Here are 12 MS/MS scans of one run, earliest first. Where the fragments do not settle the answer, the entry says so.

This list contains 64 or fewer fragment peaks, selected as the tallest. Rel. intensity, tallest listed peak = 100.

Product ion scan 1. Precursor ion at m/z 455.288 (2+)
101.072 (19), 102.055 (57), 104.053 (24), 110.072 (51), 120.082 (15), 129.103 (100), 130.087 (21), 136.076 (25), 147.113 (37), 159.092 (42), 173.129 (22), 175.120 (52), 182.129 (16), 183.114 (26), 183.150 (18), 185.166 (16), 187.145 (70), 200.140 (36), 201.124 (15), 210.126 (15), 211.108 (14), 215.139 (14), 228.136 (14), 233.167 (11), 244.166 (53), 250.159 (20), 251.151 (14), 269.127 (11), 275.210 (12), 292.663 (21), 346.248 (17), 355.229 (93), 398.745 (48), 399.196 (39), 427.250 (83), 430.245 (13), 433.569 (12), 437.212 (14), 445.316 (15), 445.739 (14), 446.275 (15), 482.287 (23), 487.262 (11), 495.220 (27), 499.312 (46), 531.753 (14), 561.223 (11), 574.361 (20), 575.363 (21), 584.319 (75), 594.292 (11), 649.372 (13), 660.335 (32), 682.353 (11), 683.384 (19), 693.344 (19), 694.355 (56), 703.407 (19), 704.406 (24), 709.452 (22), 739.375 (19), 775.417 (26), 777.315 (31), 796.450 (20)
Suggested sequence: LSPLPARR, probability 0.35
Peak assignments:
101.072 19 ?
102.055 57 ?
104.053 24 ?
110.072 51 ?
120.082 15 ?
129.103 100 ?
130.087 21 ?
136.076 25 ?
147.113 37 ?
159.092 42 ?
173.129 22 a2
175.120 52 y1
182.129 16 ?
183.114 26 b2-H2O
183.150 18 ?
185.166 16 ?
187.145 70 ?
200.140 36 ?
201.124 15 b2
210.126 15 ?
211.108 14 ?
215.139 14 ?
228.136 14 ?
233.167 11 ?
244.166 53 ?
250.159 20 y4²⁺
251.151 14 ?
269.127 11 ?
275.210 12 ?
292.663 21 ?
346.248 17 ?
355.229 93 y6²⁺
398.745 48 y7²⁺
399.196 39 ?
427.250 83 ?
430.245 13 ?
433.569 12 ?
437.212 14 ?
445.316 15 ?
445.739 14 ?
446.275 15 ?
482.287 23 y4-NH3
487.262 11 ?
495.220 27 ?
499.312 46 y4
531.753 14 ?
561.223 11 ?
574.361 20 ?
575.363 21 ?
584.319 75 ?
594.292 11 ?
649.372 13 ?
660.335 32 ?
682.353 11 ?
683.384 19 ?
693.344 19 ?
694.355 56 ?
703.407 19 ?
704.406 24 ?
709.452 22 y6
739.375 19 ?
775.417 26 ?
777.315 31 ?
796.450 20 ?

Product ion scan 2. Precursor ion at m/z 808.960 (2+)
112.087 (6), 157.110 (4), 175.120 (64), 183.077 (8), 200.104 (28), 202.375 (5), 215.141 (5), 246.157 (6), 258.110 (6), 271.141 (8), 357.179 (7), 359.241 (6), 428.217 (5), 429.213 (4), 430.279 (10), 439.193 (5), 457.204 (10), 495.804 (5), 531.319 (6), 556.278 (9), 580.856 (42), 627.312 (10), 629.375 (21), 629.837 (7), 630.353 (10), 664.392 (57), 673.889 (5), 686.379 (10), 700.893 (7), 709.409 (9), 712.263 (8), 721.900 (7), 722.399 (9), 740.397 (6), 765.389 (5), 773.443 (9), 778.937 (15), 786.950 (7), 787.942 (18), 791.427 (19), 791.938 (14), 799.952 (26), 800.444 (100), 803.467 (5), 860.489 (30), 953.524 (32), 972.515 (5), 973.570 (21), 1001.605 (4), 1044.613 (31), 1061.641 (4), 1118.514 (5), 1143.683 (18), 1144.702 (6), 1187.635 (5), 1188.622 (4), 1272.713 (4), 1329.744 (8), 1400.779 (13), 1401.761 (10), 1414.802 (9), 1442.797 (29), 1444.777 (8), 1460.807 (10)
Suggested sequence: QAEQFLRGRRSIR, probability 0.30
Peak assignments:
112.087 6 Imm-R-NH3
157.110 4 y1-H2O
175.120 64 y1
183.077 8 b2-NH3
200.104 28 b2
202.375 5 ?
215.141 5 ?
246.157 6 ?
258.110 6 int. EQ
271.141 8 ?
357.179 7 ?
359.241 6 ?
428.217 5 ?
429.213 4 ?
430.279 10 ?
439.193 5 b4-H2O
457.204 10 b4
495.804 5 ?
531.319 6 ?
556.278 9 ?
580.856 42 y9²⁺
627.312 10 ?
629.375 21 ?
629.837 7 ?
630.353 10 ?
664.392 57 ?
673.889 5 ?
686.379 10 ?
700.893 7 y11-NH3²⁺
709.409 9 y11²⁺
712.263 8 ?
721.900 7 b12²⁺
722.399 9 b12²⁺ iso1
740.397 6 ?
765.389 5 ?
773.443 9 ?
778.937 15 ?
786.950 7 ?
787.942 18 ?
791.427 19 ?
791.938 14 ?
799.952 26 p-H2O²⁺
800.444 100 p-NH3²⁺
803.467 5 ?
860.489 30 ?
953.524 32 ?
972.515 5 ?
973.570 21 ?
1001.605 4 ?
1044.613 31 ?
1061.641 4 ?
1118.514 5 ?
1143.683 18 y9-NH3
1144.702 6 ?
1187.635 5 ?
1188.622 4 ?
1272.713 4 ?
1329.744 8 ?
1400.779 13 y11-NH3
1401.761 10 ?
1414.802 9 a12
1442.797 29 b12
1444.777 8 ?
1460.807 10 ?

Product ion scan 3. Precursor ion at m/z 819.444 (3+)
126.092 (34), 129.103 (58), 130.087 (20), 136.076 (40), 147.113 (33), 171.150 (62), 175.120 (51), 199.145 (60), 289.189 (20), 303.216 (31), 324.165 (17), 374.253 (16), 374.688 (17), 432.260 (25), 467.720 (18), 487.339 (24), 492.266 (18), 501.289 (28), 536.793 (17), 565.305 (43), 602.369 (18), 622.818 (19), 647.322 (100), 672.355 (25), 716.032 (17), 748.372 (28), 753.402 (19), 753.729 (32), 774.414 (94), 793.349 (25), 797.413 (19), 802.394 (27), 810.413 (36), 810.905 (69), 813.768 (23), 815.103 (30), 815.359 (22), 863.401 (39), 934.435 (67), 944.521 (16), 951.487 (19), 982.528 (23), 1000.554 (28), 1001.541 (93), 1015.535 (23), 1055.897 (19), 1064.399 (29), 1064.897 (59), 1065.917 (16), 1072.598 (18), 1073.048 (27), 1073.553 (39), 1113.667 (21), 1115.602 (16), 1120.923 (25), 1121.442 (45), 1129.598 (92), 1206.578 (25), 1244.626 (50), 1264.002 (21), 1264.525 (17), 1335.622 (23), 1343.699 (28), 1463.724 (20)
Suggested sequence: VVIDKENTTIVDGAGK(ac)GDDIKAR, probability 0.99
Molecular formula: C104H178N30O38
Residues the ladder does not order: E6-I10, G17-D18, K21-A22
Peak assignments:
126.092 34 Imm-K(ac)-NH3
129.103 58 ?
130.087 20 ?
136.076 40 ?
147.113 33 ?
171.150 62 a2
175.120 51 y1
199.145 60 b2
289.189 20 ?
303.216 31 ?
324.165 17 ?
374.253 16 y3
374.688 17 ?
432.260 25 ?
467.720 18 ?
487.339 24 y4
492.266 18 y9-H2O²⁺
501.289 28 ?
536.793 17 y10²⁺
565.305 43 y11²⁺
602.369 18 y5
622.818 19 y12²⁺
647.322 100 ?
672.355 25 y13²⁺
716.032 17 ?
748.372 28 ?
753.402 19 ?
753.729 32 ?
774.414 94 y7
793.349 25 ?
797.413 19 ?
802.394 27 ?
810.413 36 ?
810.905 69 ?
813.768 23 p-NH3³⁺
815.103 30 ?
815.359 22 ?
863.401 39 ?
934.435 67 ?
944.521 16 y8
951.487 19 y18²⁺
982.528 23 b9-H2O
1000.554 28 ?
1001.541 93 y9
1015.535 23 y19²⁺
1055.897 19 ?
1064.399 29 ?
1064.897 59 ?
1065.917 16 ?
1072.598 18 ?
1073.048 27 y20²⁺
1073.553 39 y20²⁺ iso1
1113.667 21 ?
1115.602 16 ?
1120.923 25 ?
1121.442 45 ?
1129.598 92 y11
1206.578 25 ?
1244.626 50 y12
1264.002 21 ?
1264.525 17 ?
1335.622 23 ?
1343.699 28 y13
1463.724 20 ?

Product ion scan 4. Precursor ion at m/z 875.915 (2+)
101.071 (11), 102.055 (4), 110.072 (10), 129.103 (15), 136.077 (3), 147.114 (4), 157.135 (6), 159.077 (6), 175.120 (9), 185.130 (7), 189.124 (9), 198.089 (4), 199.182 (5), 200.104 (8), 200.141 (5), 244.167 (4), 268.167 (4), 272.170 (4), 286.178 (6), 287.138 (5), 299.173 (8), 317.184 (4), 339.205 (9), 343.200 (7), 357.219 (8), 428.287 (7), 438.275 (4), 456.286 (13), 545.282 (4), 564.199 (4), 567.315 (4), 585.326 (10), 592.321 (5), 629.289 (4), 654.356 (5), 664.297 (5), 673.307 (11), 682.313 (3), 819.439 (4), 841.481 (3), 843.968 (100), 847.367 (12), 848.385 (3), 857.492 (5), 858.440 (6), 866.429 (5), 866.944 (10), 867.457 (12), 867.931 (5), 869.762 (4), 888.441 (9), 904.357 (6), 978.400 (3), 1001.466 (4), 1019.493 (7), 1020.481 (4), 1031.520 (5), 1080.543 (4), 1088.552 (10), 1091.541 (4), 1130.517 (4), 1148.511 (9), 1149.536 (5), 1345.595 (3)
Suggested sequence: unassigned

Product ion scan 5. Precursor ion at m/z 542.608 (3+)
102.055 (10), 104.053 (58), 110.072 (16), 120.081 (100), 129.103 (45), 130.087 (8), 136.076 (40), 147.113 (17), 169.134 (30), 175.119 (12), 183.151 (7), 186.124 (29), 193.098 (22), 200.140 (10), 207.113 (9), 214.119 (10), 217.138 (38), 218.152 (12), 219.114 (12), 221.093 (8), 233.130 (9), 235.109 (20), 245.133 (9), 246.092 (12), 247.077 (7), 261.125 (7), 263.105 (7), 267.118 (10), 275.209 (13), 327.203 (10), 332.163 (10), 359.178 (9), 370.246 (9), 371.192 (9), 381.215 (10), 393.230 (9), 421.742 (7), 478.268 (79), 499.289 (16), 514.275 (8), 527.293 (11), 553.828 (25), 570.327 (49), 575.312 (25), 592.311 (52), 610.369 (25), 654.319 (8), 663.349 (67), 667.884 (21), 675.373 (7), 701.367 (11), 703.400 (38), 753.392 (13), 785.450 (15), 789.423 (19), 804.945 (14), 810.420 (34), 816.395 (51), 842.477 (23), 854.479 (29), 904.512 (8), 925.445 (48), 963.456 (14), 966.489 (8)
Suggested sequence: no reliable match

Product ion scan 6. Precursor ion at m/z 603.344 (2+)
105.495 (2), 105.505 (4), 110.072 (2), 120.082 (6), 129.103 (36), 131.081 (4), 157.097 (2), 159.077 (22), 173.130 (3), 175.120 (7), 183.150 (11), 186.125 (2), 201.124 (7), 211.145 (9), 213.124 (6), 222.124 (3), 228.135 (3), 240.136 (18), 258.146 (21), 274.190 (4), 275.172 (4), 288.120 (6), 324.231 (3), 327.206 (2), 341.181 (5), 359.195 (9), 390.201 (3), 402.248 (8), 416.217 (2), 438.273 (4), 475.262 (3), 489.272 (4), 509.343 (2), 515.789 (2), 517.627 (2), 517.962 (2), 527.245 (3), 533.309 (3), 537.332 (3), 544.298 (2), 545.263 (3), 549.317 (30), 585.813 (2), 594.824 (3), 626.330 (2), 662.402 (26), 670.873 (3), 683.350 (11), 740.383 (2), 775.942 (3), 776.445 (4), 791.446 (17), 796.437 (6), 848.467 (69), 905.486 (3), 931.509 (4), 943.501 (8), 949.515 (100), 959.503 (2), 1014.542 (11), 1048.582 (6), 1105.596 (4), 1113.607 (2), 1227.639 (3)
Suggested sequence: unidentified

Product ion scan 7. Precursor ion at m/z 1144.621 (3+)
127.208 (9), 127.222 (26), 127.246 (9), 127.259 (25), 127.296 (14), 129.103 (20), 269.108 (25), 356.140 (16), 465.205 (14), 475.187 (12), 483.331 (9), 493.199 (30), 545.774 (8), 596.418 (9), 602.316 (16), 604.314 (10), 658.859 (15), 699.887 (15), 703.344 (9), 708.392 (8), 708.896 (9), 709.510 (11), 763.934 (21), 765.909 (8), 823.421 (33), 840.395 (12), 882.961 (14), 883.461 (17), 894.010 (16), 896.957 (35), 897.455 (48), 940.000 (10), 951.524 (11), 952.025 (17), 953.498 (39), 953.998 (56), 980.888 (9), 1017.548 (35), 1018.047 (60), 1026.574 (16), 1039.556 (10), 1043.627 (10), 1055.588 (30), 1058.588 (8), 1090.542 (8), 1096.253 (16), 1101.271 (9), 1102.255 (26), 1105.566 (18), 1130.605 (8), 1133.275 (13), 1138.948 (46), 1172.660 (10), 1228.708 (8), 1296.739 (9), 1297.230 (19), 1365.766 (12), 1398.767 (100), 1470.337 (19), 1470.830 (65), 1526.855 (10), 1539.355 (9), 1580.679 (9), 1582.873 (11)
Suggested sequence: MHSHPLHHLLIVDDFLKPEEAGTLRVEGIK, probability 0.50; MHSHPLHHLLIVDDFLKPEEAGTLRVDAIK, probability 0.45
Another sequence also explains some of the peaks.
Peak assignments (first sequence):
127.208 9 ?
127.222 26 ?
127.246 9 ?
127.259 25 ?
127.296 14 ?
129.103 20 y1-H2O
269.108 25 b2
356.140 16 b3
465.205 14 a4
475.187 12 b4-H2O
483.331 9 ?
493.199 30 b4
545.774 8 b9²⁺
596.418 9 ?
602.316 16 b10²⁺
604.314 10 ?
658.859 15 b11²⁺
699.887 15 y13²⁺
703.344 9 b6
708.392 8 b12²⁺
708.896 9 b12²⁺ iso1
709.510 11 ?
763.934 21 y14²⁺
765.909 8 b13²⁺
823.421 33 b14²⁺
840.395 12 b7
882.961 14 ?
883.461 17 ?
894.010 16 y16²⁺
896.957 35 b15²⁺
897.455 48 b15²⁺ iso1
940.000 10 ?
951.524 11 y17²⁺
952.025 17 y17²⁺ iso1
953.498 39 b16²⁺
953.998 56 b16²⁺ iso1
980.888 9 ?
1017.548 35 b17²⁺
1018.047 60 b17²⁺ iso1
1026.574 16 ?
1039.556 10 ?
1043.627 10 y10
1055.588 30 ?
1058.588 8 ?
1090.542 8 b9
1096.253 16 ?
1101.271 9 ?
1102.255 26 ?
1105.566 18 ?
1130.605 8 b19²⁺
1133.275 13 ?
1138.948 46 p-NH3³⁺
1172.660 10 y11
1228.708 8 ?
1296.739 9 y23²⁺
1297.230 19 y23²⁺ iso1
1365.766 12 ?
1398.767 100 y13
1470.337 19 y26²⁺
1470.830 65 ?
1526.855 10 y14
1539.355 9 ?
1580.679 9 ?
1582.873 11 ?

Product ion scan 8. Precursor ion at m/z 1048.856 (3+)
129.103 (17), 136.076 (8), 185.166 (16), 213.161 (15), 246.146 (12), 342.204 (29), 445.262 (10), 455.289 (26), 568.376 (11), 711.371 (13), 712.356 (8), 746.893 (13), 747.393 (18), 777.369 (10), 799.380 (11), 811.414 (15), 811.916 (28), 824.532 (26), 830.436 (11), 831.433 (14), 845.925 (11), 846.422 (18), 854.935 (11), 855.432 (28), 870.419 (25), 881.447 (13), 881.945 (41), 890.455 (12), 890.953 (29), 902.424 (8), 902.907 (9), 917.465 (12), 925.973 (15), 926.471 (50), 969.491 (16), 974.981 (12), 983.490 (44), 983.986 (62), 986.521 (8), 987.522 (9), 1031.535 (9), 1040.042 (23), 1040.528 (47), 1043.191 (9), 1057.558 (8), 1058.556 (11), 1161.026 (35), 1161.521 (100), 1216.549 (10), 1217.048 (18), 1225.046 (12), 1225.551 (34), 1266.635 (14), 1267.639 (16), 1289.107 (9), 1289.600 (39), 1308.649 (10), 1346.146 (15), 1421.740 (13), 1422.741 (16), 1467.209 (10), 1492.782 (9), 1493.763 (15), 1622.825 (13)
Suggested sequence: no peptide assigned

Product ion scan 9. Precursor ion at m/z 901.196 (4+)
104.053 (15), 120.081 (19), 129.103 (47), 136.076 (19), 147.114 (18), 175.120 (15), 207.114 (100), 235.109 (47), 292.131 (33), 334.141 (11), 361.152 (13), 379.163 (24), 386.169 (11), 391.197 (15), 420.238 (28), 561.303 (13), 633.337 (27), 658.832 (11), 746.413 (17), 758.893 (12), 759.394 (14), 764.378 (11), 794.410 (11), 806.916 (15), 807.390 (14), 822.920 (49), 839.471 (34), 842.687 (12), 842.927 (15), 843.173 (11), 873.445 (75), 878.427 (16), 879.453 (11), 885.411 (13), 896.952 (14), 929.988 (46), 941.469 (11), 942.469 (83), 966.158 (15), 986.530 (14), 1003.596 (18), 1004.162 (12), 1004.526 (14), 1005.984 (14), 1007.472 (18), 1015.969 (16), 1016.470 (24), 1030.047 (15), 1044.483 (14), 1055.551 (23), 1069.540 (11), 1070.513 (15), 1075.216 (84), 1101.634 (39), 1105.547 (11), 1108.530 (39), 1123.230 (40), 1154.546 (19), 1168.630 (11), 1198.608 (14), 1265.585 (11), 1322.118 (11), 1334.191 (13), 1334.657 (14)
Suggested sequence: not identified

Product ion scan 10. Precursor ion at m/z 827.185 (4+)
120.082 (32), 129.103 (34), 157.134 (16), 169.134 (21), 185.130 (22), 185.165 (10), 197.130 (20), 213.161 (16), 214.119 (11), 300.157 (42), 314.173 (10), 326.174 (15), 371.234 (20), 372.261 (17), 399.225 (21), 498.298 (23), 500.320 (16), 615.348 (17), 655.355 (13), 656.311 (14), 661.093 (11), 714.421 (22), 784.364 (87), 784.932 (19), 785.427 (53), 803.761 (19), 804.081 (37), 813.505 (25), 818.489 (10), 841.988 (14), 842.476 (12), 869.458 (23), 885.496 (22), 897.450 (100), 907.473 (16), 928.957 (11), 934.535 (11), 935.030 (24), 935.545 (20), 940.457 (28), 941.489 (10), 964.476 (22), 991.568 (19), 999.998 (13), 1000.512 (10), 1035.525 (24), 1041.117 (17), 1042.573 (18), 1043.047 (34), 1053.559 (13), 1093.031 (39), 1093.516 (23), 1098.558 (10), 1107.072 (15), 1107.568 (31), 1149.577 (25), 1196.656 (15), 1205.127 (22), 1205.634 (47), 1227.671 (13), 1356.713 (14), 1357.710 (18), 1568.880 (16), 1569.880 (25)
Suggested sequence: HLFEEAGIPVEGTLEDVIEDADIVVDGAPKK, probability 0.70; HLFEEAGIPVEGTLDDIIEDADIVVDGAPKK, probability 0.15
Another sequence also explains some of the peaks.
Peak assignments (first sequence):
120.082 32 Imm-F
129.103 34 y1-H2O
157.134 16 ?
169.134 21 ?
185.130 22 ?
185.165 10 ?
197.130 20 ?
213.161 16 ?
214.119 11 ?
300.157 42 int. ADI
314.173 10 int. VVD
326.174 15 int. PVE
371.234 20 ?
372.261 17 y3
399.225 21 int. ADIV
498.298 23 ?
500.320 16 y5
615.348 17 y6
655.355 13 ?
656.311 14 b5
661.093 11 ?
714.421 22 y7
784.364 87 b7
784.932 19 y15²⁺
785.427 53 ?
803.761 19 y23³⁺
804.081 37 ?
813.505 25 ?
818.489 10 ?
841.988 14 ?
842.476 12 ?
869.458 23 a8
885.496 22 ?
897.450 100 b8
907.473 16 ?
928.957 11 ?
934.535 11 ?
935.030 24 ?
935.545 20 ?
940.457 28 ?
941.489 10 ?
964.476 22 ?
991.568 19 ?
999.998 13 ?
1000.512 10 ?
1035.525 24 ?
1041.117 17 ?
1042.573 18 ?
1043.047 34 ?
1053.559 13 ?
1093.031 39 ?
1093.516 23 ?
1098.558 10 y21-NH3²⁺
1107.072 15 y21²⁺
1107.568 31 y21²⁺ iso1
1149.577 25 ?
1196.656 15 ?
1205.127 22 y23²⁺
1205.634 47 y23²⁺ iso1
1227.671 13 y12
1356.713 14 y13
1357.710 18 y13 iso1
1568.880 16 y15
1569.880 25 y15 iso1

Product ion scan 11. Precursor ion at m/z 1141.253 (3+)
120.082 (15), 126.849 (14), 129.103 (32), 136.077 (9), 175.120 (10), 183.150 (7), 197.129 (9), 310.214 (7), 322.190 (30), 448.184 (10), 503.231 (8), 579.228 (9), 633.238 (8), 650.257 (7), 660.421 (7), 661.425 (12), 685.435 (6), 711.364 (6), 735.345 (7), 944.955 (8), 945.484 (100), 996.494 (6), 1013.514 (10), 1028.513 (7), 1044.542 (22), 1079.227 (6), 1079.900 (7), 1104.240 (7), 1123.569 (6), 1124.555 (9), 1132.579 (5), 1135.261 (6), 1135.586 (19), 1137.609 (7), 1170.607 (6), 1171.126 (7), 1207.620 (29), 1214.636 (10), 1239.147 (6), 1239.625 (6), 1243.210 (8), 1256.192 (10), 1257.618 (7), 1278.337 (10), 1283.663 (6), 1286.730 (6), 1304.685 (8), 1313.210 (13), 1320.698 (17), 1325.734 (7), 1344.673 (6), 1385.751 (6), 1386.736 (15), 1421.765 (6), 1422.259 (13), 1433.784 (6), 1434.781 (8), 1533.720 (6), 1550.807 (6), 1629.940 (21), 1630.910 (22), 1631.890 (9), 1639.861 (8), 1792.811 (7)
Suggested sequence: no reliable match

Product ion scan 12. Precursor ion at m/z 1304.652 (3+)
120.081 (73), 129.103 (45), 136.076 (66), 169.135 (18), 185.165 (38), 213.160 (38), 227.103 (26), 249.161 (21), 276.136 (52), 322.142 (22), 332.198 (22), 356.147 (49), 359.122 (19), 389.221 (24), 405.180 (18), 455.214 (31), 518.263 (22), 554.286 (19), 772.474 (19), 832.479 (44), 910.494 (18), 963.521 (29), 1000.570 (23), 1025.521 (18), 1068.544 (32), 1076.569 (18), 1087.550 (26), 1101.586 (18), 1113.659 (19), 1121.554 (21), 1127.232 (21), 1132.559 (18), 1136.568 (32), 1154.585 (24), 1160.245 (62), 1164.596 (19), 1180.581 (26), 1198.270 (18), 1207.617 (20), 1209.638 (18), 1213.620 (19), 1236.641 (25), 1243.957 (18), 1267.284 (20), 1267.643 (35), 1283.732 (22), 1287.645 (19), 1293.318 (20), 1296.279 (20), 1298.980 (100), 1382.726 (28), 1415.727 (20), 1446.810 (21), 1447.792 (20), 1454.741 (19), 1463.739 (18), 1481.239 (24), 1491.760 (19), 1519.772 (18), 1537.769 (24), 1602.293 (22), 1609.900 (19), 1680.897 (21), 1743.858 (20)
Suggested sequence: no reliable match

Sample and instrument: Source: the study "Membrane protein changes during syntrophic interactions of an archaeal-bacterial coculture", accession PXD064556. Organisms in this study: Nitratidesulfovibrio vulgaris str. Hildenborough and Methanococcus maripaludis S2. Conditions of this sample: material: whole cells; medium: CCMA medium, anaerobic, 37 °C; time: stationary phase. Enzyme: trypsin. Instrument used: Orbitrap Exploris 480. Fragmentation used: HCD.